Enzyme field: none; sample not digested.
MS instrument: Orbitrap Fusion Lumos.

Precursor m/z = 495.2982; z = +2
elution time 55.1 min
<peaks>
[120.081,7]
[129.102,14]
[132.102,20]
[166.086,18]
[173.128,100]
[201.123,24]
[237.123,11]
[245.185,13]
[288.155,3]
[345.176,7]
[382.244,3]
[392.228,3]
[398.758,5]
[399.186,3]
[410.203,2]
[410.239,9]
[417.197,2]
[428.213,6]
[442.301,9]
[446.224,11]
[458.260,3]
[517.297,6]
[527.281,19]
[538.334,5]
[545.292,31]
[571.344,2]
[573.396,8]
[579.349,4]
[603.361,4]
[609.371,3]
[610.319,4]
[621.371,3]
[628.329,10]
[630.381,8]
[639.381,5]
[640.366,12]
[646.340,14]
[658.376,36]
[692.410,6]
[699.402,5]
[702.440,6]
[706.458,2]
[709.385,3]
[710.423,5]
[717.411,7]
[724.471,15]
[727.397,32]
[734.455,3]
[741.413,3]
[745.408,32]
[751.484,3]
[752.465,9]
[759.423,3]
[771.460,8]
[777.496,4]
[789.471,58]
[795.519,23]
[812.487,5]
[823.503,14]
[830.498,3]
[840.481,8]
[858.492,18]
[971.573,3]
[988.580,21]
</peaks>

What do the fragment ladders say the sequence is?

A neutral mass of 988.582 Da follows from the precursor at m/z 495.2982 with charge 2+.

Starting from water plus a proton (19.018), the y series reads from the C-terminus:
y1 132.102: +113.084 = L/I
y2 245.185: +113.083 = L/I
y? 573.396: +328.211 = residues left unassigned
y? 702.440: +129.044 = E
y? 789.471: +87.031 = S
Interval from the last y ion to the full peptide (MH+): 200.12 = maybe L/I + S, or T + V; order not shown

Reading from the N-terminal end, the b series starts at a proton (1.007):
b2 201.123: +200.116 = maybe L/I + S, or T + V; order not shown
b3 288.155: +87.032 = S
b4 417.197: +129.042 = E
b5 545.292: +128.095 = K
b6 646.340: +101.048 = T
b7 745.408: +99.068 = V
b8 858.492: +113.084 = L/I
Subtracting water and the last b ion from MH+: 113.09 = L/I

Putting the steps together: [200.116]SEKTVLL. This is not a full sequence. L is written for L/I.

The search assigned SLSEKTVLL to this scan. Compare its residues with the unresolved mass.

200.116 = SL (calculated 200.116)
Total: 988.580 Da calculated, 988.582 Da from the precursor.

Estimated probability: 99%
Fragment assignments: 132.102 = y(1)+, 173.128 = a(2)+, 201.123 = b(2)+, 245.185 = y(2)+, 288.155 = b(3)+, 345.176 = SEK internal, 399.186 = b(4)-H2O+, 417.197 = b(4)+, 442.301 = KTVL internal, 446.224 = SEKT internal, 458.260 = LSEK internal, 517.297 = a(5)+, 527.281 = b(5)-H2O+, 545.292 = b(5)+, 573.396 = y(5)+, 628.329 = b(6)-H2O+, 646.340 = b(6)+, 702.440 = y(6)+, 717.411 = a(7)+, 727.397 = b(7)-H2O+, 745.408 = b(7)+, 771.460 = y(7)-H2O+, 789.471 = y(7)+, 830.498 = a(8)+, 840.481 = b(8)-H2O+, 858.492 = b(8)+